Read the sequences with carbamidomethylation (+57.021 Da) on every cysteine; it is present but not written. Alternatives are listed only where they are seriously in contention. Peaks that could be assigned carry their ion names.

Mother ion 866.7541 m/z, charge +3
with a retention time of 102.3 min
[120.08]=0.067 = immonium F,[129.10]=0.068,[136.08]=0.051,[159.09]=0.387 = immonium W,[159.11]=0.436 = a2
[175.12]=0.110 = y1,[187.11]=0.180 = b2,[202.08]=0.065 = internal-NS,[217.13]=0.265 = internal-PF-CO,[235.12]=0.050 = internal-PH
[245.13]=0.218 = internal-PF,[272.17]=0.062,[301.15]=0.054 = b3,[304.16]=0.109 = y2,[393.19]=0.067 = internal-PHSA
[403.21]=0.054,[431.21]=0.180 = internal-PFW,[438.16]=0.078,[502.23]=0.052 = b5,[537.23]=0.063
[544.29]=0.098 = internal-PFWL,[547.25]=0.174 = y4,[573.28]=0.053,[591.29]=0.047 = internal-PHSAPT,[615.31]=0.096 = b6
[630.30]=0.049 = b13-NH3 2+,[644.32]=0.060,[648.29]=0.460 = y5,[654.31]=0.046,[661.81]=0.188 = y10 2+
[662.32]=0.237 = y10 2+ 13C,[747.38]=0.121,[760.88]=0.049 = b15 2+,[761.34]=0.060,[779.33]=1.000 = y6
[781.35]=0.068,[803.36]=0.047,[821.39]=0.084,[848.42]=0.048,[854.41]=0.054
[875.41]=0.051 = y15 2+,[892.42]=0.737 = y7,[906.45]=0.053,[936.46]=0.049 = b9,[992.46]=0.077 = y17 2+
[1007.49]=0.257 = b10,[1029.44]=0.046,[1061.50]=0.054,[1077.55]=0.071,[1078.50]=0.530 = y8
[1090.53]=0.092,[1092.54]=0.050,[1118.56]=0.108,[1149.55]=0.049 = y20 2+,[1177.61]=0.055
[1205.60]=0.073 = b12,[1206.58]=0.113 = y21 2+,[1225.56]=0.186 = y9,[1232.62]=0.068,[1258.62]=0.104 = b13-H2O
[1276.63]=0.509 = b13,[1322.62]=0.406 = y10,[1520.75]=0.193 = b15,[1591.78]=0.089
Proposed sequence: SVNSNIPHSAPTAPFWLMTNEER
Chance of being right: 0.99
Modified residues: none
Formula: C114H172N32O36S
Mass error: +2.8 ppm
Share of listed intensity explained: 82%
Backbone bonds with an ion: 17 of 22
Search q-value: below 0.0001
Protein match: Transmembrane component of ABC transporter (RL0187, Q1MMX6)
Protein's organism: Rhizobium johnstonii
Residues whose order the peaks leave open: S1-V2, S4-N5, P7-H8, P11-T12, N20-E21

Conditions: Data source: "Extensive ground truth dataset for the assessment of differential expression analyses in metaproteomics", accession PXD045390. Cleaved with trypsin. Measured on Orbitrap Exploris 480 (HCD).